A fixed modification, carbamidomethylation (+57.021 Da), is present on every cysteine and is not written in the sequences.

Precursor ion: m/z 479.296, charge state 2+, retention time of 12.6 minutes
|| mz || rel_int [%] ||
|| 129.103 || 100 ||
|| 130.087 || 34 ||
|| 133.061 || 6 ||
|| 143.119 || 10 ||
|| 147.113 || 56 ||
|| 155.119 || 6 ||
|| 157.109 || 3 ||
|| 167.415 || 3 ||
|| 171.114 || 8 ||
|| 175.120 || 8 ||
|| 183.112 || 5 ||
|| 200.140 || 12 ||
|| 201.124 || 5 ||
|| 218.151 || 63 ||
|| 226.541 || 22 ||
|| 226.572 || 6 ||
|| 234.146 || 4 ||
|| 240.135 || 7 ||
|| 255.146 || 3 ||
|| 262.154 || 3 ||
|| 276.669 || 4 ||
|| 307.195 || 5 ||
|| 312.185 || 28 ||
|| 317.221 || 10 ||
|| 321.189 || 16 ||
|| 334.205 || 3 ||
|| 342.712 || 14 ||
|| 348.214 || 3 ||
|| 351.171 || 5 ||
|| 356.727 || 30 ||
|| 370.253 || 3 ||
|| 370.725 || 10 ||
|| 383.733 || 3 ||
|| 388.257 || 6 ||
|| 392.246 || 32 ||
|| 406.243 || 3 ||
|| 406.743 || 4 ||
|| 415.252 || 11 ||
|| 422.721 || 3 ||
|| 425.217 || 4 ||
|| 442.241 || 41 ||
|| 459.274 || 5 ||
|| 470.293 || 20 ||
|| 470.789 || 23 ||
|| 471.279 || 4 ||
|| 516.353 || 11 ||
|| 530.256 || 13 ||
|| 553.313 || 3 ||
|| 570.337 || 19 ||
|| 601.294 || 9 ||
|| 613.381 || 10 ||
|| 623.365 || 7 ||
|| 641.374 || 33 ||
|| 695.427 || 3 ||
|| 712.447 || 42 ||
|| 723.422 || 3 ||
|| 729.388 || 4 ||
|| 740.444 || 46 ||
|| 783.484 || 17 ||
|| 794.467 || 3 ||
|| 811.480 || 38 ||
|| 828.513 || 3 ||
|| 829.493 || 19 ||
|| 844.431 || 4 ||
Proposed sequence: RGIDKAVAK
Match confidence: confident
PTMs: none | Explained intensity: 70% | Cleavages seen: 5 of 8 | Measured neutral mass: 956.577 Da | Order taken from the database: R1-D4
Fragment matches: y1-H2O at 129.103; y1-NH3 at 130.087; int(GI-CO) at 143.119; y1 at 147.113; int(GI) at 171.114; y2-H2O at 200.140; y2-NH3 at 201.124; y2 at 218.151; b5-H2O²⁺ at 276.669; b6-H2O²⁺ at 312.185; y3 at 317.221; b6²⁺ at 321.189; b7²⁺ at 370.725; y4 at 388.257; b8²⁺ at 406.243; b4-NH3 at 425.217; b4 at 442.241; precursor-H2O²⁺ at 470.293; y5 at 516.353; b5-NH3 at 553.313; b5 at 570.337; a6 at 613.381; b6-H2O at 623.365; b6 at 641.374; a7 at 712.447; b7-NH3 at 723.422; b7 at 740.444; a8 at 783.484; b8 at 811.480

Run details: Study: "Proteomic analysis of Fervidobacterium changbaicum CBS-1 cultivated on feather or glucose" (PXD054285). organism=Fervidobacterium changbaicum. The protein sample was treated with trypsin for digestion. The experiment used Orbitrap Exploris 480 as its mass spectrometer.